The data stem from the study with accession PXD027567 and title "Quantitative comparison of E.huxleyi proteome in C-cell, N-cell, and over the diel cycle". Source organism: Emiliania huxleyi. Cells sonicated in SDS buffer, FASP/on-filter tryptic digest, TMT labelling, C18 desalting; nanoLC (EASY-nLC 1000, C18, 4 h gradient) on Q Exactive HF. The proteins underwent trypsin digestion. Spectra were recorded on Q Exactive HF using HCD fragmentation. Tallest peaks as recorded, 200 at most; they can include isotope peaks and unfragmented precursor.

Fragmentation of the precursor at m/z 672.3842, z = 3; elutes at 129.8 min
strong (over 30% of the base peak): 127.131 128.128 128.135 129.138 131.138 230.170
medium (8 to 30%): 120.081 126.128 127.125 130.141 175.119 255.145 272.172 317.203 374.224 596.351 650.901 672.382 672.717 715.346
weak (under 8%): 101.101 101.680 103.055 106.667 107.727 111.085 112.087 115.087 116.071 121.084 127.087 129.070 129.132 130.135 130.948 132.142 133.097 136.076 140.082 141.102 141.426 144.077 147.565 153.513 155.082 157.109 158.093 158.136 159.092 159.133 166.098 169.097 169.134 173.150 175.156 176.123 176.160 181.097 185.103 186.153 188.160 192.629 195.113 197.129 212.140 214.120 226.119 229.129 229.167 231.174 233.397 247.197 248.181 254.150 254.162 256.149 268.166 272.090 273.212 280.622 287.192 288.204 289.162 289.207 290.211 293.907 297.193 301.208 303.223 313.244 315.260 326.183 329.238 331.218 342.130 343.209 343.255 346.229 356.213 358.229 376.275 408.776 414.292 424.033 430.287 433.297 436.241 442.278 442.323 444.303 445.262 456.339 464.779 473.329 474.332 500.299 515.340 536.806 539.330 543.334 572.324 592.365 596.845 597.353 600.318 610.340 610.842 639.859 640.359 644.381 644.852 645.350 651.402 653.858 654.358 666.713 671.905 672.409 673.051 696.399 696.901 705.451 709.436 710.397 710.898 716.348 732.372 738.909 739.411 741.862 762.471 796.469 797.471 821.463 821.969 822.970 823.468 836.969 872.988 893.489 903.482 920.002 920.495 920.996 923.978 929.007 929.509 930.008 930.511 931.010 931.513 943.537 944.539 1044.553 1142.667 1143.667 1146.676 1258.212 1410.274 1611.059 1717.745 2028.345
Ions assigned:
imm R-NH3: 112.087
imm F: 120.081
imm F iso1: 121.084
reporter ion: 126.128
internal GP-CO: 127.087
reporter ion: 127.125
reporter ion: 127.131
reporter ion: 128.128
reporter ion: 128.135
reporter ion: 129.132
reporter ion: 129.138
reporter ion: 130.135
reporter ion: 130.141
reporter ion: 131.138
reporter ion iso1: 132.142
internal AP-CO: 141.102
internal GP: 155.082
y1-H2O: 157.109
y1-NH3: 158.093
internal AP: 169.097
internal PV-CO: 169.134
y1: 175.119
y1 iso1: 176.123
internal PV: 197.129
cleaved tag: 230.170
cleaved tag iso1: 231.174
internal GPV: 254.150
y2-H2O: 254.162
y2-NH3: 255.145
y2-NH3 iso1: 256.149
internal LGP: 268.166
y2: 272.172
a1: 289.207
a1 iso1: 290.211
b1: 317.203
y3-NH3: 326.183
internal PED: 342.130
y3: 343.209
a2: 346.229
b2-H2O: 356.213
b2: 374.224
y4: 442.278
b6++: 536.806
y5: 539.330
a4: 572.324
internal K[TMT6plex]FS: 592.365
y6: 596.351
y6 iso1: 597.353
b4: 600.318
b7++: 610.340
b7++ iso1: 610.842
b8-H2O++: 644.852
b8-H2O++ iso1: 645.350
y10++: 650.901
y10++ iso1: 651.402
b8++: 653.858
b8++ iso1: 654.358
parent-NH3+++: 666.713
parent+++: 672.382
parent+++ iso1: 672.717
parent+++ iso2: 673.051
internal K[TMT6plex]FSL: 705.451
y7: 709.436
b9++: 710.397
b9++ iso1: 710.898
b5: 715.346
b5 iso1: 716.348
b10++: 738.909
b10++ iso1: 739.411
y8: 796.469
y8 iso1: 797.471
y13++: 821.463
y13++ iso1: 821.969
b12++: 836.969
y9: 943.537
y9 iso1: 944.539
Proposed sequence: [TMT6plex]-SGPEDK[TMT6plex]FSLGPVAPR
P(correct): 0.99
Mods: a TMT 6/10/11-plex tag on the N-terminus and a TMT 6/10/11-plex tag on K6
Precursor error: +2.7 ppm
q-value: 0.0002
Residues whose order the peaks leave open: P3-E4